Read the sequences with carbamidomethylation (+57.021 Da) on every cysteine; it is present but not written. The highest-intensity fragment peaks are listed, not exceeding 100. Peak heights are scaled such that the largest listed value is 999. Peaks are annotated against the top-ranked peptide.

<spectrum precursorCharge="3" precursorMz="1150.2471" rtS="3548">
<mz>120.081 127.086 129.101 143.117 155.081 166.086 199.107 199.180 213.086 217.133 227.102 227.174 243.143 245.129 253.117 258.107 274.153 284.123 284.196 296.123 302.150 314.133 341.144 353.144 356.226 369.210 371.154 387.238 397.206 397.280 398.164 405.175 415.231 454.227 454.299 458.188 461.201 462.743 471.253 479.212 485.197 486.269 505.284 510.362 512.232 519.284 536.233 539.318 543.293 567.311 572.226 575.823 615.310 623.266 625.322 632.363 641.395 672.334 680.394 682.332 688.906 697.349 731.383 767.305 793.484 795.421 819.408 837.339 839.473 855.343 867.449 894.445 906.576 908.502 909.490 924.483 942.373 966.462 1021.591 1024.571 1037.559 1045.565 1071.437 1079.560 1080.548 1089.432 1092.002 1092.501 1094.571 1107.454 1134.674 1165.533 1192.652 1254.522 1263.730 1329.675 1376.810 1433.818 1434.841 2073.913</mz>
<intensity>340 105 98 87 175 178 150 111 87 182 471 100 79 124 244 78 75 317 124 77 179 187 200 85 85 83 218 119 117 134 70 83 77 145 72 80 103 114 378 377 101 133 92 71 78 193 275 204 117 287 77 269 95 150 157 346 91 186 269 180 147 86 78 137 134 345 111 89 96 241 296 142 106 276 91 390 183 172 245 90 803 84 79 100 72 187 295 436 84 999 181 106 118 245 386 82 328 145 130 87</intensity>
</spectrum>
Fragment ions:
  1107.454 y11
  1037.559 b10
  227.102 int PE
  924.483 b9
  1263.730 b12
  471.253 b4
  479.212 y4
  632.363 b12^2
  120.081 imm F
  1376.810 b13
  284.123 int PEG
  867.449 b8
  567.311 b11-NH3^2
  536.233 y5
  575.823 b11^2
  680.394 b13-NH3^2
  1254.522 y12
  253.117 y2
  371.154 int SGPE
  341.144 int PDQ
  519.284 b10^2
  1089.432 y11-H2O
  314.133 int PES
  217.133 int PF-CO
  302.150 int GPF
  166.086 y1
  155.081 int GP
  623.266 y6
  199.107 int PE-CO
  688.906 b13^2
  1433.818 b14
  454.227 b4-NH3
  397.280 int LGII
  486.269 int PFLQ
  245.129 int PF
  284.196 int LGI
  397.206 int PEGL
  462.743 b9^2
  199.180 int II-CO
  127.086 int GP-CO
  461.201 y4-H2O
  485.197 int PDQGS
  227.174 int II
  839.473 b16^2
  615.310 int PFLQE
  1024.571 b19^2
  213.086 int DP
  697.349 b6
  356.226 b3
  405.175 int QEF
  243.143 b2
  258.107 int QE
  296.123 int PES-H2O
  572.226 int PDQGSS
  415.231 int LGPF
  398.164 int PDQG
Possible peptides: {"NKLDPEGLGIILLGPFLQEFFPDQGSSGPESF": "near certain"}
Monoisotopic mass: 3447.7238 Da
Precursor error: -1.3 ppm
Bonds covered: 20 of 31
Measured neutral mass: 3447.719 Da
Residues whose order the peaks leave open: N1-K2, P5-E6, G7-L8, P15-F16, L17-E19, P22-S26, P29-E30

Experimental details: Source species: Homo sapiens. Fragmentation method: HCD.